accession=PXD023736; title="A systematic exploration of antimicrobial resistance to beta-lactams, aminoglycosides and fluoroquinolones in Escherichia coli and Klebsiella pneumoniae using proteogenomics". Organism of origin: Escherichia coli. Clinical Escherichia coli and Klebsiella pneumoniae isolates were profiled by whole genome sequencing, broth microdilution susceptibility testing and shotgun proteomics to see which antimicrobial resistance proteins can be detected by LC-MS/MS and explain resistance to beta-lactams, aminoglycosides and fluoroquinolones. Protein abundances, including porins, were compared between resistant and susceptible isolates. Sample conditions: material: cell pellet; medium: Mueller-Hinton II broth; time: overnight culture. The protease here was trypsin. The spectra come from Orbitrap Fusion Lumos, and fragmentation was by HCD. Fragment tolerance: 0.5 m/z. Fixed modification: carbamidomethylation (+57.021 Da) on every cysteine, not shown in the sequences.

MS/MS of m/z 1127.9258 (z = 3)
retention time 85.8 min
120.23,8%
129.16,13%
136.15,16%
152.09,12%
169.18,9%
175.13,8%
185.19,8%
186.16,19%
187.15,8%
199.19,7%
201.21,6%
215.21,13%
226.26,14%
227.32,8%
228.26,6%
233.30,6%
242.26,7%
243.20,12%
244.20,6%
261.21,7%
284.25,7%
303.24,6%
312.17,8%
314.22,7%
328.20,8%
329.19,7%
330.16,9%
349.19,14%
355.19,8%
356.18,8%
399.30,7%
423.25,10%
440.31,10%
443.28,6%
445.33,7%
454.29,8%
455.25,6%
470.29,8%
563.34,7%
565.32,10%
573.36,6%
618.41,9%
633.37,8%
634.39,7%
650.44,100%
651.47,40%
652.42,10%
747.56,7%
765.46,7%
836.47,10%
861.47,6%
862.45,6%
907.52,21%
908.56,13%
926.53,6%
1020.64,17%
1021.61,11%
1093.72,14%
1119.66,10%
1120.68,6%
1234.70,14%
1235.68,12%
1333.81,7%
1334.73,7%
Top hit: GQYLTPSEHNPVGLLEEALVDVIAADPIHQR, firm
Precursor error: +5.6 ppm | Bond coverage: 14 of 30 | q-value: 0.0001 | Source protein: Acyl-coenzyme A dehydrogenase (fadE, Q8X7R2) | Location: 711-741 | Measured neutral mass: 3380.756 Da | Residues whose order the peaks leave open: G1-Q2, L4-T5, P6-L19, P27-I28
Annotation:
120.23,8% n/a
129.16,13% n/a
136.15,16% Y immonium
152.09,12% y2++
169.18,9% b2-NH3+
175.13,8% y1+
185.19,8% n/a
186.16,19% b2+
187.15,8% n/a
199.19,7% n/a
201.21,6% n/a
215.21,13% n/a
226.26,14% n/a
227.32,8% n/a
228.26,6% n/a
233.30,6% n/a
242.26,7% n/a
243.20,12% n/a
244.20,6% n/a
261.21,7% n/a
284.25,7% n/a
303.24,6% y2+
312.17,8% n/a
314.22,7% n/a
328.20,8% n/a
329.19,7% n/a
330.16,9% n/a
349.19,14% b3+
355.19,8% n/a
356.18,8% n/a
399.30,7% n/a
423.25,10% y3-NH3+
440.31,10% y3+
443.28,6% n/a
445.33,7% n/a
454.29,8% y8++
455.25,6% n/a
470.29,8% n/a
563.34,7% b5+
565.32,10% n/a
573.36,6% n/a
618.41,9% n/a
633.37,8% y5-NH3+
634.39,7% n/a
650.44,100% y5+
651.47,40% y5+ iso1
652.42,10% n/a
747.56,7% n/a
765.46,7% y6+
836.47,10% y7+
861.47,6% n/a
862.45,6% n/a
907.52,21% y8+
908.56,13% y8+ iso1
926.53,6% n/a
1020.64,17% y9+
1021.61,11% y9+ iso1
1093.72,14% n/a
1119.66,10% y10+
1120.68,6% y10+ iso1
1234.70,14% y11+
1235.68,12% y11+ iso1
1333.81,7% y12+
1334.73,7% y12+ iso1